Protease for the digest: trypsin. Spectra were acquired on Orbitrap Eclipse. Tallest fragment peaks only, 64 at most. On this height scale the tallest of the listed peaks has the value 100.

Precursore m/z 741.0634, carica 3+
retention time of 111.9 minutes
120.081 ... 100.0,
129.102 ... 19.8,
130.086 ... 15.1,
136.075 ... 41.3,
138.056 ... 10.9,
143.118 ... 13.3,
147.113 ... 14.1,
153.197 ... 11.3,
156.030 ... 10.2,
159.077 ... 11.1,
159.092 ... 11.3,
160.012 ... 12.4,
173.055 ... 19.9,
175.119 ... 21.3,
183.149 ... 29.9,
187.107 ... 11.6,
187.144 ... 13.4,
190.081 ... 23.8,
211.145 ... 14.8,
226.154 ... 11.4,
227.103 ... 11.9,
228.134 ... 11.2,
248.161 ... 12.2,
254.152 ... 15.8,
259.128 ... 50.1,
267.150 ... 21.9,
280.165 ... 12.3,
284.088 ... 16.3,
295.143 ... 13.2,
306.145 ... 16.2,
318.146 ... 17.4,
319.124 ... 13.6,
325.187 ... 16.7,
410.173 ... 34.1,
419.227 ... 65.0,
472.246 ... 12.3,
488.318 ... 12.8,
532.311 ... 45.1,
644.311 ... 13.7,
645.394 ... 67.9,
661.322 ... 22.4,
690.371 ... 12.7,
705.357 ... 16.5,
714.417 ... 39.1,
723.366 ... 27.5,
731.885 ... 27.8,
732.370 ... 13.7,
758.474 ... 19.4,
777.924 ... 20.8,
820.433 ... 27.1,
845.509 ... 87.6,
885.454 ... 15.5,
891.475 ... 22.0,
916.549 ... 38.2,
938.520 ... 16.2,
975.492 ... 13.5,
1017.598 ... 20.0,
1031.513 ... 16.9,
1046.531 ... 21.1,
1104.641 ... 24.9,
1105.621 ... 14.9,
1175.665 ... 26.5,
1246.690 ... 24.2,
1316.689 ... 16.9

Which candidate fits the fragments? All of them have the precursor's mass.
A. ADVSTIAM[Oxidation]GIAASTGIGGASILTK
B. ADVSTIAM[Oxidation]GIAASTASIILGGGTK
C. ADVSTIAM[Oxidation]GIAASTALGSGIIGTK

ADVSTIAM[Oxidation]GIAASTASIILGGGTK, listed as B.

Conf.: 0.99
Assigned peaks: 129.102 is y1-H2O, 130.086 is y1-NH3, 147.113 is y1, 159.077 is a2, 228.134 is internal LGG, 248.161 is y2, 419.227 is y5, 532.311 is y6, 645.394 is y7, 758.474 is y8, 845.509 is y9, 916.549 is y10, 975.492 is b10, 1017.598 is y11, 1046.531 is b11, 1104.641 is y12, 1175.665 is y13, 1246.690 is y14